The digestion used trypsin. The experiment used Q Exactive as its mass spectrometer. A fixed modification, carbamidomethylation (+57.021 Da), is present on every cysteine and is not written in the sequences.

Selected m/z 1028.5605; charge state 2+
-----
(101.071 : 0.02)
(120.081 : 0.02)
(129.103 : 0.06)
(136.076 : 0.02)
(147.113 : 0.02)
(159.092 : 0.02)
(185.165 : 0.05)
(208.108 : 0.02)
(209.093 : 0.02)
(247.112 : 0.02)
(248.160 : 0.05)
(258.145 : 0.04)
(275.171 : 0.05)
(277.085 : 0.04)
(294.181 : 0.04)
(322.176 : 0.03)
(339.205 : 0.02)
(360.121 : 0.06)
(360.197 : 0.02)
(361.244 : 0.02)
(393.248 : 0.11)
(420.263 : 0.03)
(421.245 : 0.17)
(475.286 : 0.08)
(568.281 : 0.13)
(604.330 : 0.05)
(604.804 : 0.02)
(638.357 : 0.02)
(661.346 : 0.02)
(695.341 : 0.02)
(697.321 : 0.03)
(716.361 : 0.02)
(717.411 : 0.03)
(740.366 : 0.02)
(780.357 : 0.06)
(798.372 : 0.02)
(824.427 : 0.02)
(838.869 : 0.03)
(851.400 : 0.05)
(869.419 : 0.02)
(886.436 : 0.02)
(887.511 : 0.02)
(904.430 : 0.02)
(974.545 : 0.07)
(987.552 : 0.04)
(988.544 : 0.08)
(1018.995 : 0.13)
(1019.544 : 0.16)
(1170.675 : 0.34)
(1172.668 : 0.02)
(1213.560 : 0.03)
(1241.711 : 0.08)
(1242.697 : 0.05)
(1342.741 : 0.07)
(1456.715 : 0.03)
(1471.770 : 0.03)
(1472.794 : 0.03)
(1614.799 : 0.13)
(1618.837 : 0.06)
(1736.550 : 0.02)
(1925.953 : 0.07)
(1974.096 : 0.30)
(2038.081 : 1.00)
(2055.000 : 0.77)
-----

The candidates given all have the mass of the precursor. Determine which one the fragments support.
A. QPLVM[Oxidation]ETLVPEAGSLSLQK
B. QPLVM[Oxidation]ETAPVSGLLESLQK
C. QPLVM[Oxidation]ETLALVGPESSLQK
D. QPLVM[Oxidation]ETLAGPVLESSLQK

B, QPLVM[Oxidation]ETAPVSGLLESLQK.

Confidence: 90%
Assigned peaks: 1170.675 (y11), 421.245 (b4-NH3), 1019.544 (parent-H2O 2+), 568.281 (b5-NH3), 475.286 (y4), 1241.711 (y12), 974.545 (y9), 1342.741 (y13), 1618.837 (y15), 129.103 (y1-H2O), 604.330 (y5), 275.171 (y2), 258.145 (y2-NH3), 717.411 (y6), 697.321 (b6-NH3), 322.176 (b3-NH3), 420.263 (b4-H2O), 798.372 (b7-NH3), 147.113 (y1), 339.205 (b3), 208.108 (b2-H2O), 887.511 (y8), 360.197 (int(LVM[Oxidation])), 886.436 (b8), 869.419 (b8-NH3), 209.093 (b2-NH3), 101.071 (a1)